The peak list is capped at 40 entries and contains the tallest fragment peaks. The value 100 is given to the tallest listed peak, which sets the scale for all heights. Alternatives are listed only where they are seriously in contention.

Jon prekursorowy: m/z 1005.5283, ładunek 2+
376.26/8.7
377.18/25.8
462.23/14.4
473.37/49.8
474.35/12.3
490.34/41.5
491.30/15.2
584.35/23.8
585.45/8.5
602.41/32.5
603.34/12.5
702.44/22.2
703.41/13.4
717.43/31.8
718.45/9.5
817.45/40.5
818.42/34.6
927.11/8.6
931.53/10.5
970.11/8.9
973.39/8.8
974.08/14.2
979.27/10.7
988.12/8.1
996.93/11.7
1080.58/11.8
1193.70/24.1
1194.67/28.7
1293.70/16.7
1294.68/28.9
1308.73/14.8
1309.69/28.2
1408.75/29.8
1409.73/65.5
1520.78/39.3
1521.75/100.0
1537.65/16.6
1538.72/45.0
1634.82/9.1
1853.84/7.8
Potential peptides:
#1 [TMT6plex]-FIPDDITFDDEPK[TMT6plex] (99%)
Elemental formula: C87[13C]8H142N16[15N]2O29; Monoisotopic mass: 2009.0399 Da; Mass error: +1.1 ppm; Matched intensity: 54%; Protein's organism: Homo sapiens; Measured neutral mass: 2009.042 Da; Order not shown by the fragments: P3-D4, T7-D9
Fragment matches: 376.26 y1 | 473.37 y2 | 602.41 y3 | 717.43 y4 | 1080.58 y7 | 1193.70 y8 | 1308.73 y9 | 1520.78 y11 | 377.18 b1 | 490.34 b2 | 702.44 b4 | 817.45 b5 | 1293.70 b9 | 1408.75 b10 | 1537.65 b11 | 1634.82 b12 | 584.35 y3-H2O | 462.23 a2 | 474.35 y2 isotope | 491.30 b2 isotope | 585.45 y3-H2O isotope | 603.34 y3 isotope | 718.45 y4 isotope

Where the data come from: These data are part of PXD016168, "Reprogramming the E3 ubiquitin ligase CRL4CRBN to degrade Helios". Species sampled: Homo sapiens. Experimental condition: run type: fraction series; strain: Jurkat; material: cells; health: T-cell acute lymphoblastic leukemia cell line; time: 4 hours; tmt channels: vehicle (DMSO) x3, ALV1 1 µM, ALV2 1 µM; fraction: 7. Cleavage enzyme: trypsin. These are CID spectra acquired on Orbitrap Fusion Lumos. Fragment m/z values are accurate only to about 0.5.